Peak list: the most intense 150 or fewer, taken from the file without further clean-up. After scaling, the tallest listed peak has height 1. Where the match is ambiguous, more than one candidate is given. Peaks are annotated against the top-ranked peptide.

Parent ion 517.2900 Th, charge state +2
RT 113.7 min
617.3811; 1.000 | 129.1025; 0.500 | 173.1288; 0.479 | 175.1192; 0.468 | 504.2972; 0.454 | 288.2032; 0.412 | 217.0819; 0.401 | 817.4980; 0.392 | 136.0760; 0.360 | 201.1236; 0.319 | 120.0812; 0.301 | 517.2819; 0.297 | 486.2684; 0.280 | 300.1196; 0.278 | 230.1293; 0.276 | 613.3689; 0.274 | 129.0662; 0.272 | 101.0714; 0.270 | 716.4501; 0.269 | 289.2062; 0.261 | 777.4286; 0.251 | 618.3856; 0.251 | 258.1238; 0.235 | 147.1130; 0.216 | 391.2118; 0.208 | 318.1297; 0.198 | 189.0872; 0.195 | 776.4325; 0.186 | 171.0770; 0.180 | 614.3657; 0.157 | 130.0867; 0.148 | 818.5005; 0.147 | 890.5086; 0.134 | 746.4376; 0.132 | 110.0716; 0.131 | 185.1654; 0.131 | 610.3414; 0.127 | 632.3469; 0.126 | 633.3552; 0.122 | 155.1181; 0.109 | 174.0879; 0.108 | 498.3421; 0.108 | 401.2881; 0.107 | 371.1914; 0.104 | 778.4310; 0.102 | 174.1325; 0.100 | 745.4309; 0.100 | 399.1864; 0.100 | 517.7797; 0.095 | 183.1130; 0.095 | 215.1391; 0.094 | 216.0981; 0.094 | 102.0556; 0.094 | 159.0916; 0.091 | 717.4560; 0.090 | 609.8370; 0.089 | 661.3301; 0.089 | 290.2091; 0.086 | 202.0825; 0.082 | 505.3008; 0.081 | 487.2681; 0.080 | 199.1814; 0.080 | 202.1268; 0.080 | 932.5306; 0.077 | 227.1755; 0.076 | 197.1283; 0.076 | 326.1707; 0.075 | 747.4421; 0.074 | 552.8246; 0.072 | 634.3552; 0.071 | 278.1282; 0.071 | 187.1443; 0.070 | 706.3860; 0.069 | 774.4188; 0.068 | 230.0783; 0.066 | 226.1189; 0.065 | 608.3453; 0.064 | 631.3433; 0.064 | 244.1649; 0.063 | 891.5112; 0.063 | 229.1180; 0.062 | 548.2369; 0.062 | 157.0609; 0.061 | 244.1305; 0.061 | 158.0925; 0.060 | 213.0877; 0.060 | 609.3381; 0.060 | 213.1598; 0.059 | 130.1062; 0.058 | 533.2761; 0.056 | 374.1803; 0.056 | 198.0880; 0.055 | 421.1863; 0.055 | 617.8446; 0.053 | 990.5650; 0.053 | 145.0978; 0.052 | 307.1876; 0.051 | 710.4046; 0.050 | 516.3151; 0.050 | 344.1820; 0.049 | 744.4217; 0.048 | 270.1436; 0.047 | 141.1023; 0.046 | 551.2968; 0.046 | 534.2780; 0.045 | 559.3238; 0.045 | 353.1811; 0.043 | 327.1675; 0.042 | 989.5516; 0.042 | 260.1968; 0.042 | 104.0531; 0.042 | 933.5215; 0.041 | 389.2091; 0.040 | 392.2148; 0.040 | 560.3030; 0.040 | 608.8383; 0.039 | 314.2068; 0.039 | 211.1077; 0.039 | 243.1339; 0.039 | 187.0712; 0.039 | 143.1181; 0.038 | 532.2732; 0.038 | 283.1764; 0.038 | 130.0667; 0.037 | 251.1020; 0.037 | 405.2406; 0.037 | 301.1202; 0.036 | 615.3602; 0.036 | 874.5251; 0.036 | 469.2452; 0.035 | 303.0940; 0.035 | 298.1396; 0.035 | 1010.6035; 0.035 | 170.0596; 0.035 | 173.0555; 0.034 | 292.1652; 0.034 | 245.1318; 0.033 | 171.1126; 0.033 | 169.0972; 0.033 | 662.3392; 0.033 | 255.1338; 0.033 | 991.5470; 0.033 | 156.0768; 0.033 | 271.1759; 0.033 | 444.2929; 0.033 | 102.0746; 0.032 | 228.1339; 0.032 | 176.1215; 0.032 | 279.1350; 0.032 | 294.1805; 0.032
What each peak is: 175.1192 is y1+ +R, 278.1282 is y2+ +C, 391.2118 is y3+ +L, 504.2972 is y4+ +I, 617.3811 is y5+ +L, 716.4501 is y6+ +V, 817.4980 is y7+ +T, 932.5306 is y8+ +D, 217.0819 is b2+ +TD, 318.1297 is b3+ +T, 158.0925 is y1-NH3+, 300.1196 is b3-H2O+, 399.1864 is b4-H2O+, 189.0872 is a2+, 314.2068 is TVL internal, 176.1215 is y1+ isotope, 301.1202 is b3-H2O+ isotope, 392.2148 is y3+ isotope, 505.3008 is y4+ isotope, 618.3856 is y5+ isotope, 717.4560 is y6+ isotope, 818.5005 is y7+ isotope
Plausible peptides:
* TDTVLILCR [99%]
Modified residues: none | Chemical formula: C44H80N12O14S | Precursor error: +1.6 ppm | Share of listed intensity explained: 28% | Bonds covered: 8 of 8 | Protein's organism: Homo sapiens | Measured neutral mass: 1032.565 Da | Order not fixed by the main ion series: none

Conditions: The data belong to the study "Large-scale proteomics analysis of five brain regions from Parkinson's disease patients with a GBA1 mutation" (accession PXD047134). Sampled organism(s): Homo sapiens. Recorded for this sample: material: brain tissue; clinical group: idiopathic Parkinson's disease. Proteolytic enzyme: trypsin. The instrument in this experiment was Q Exactive HF; ions were fragmented by HCD.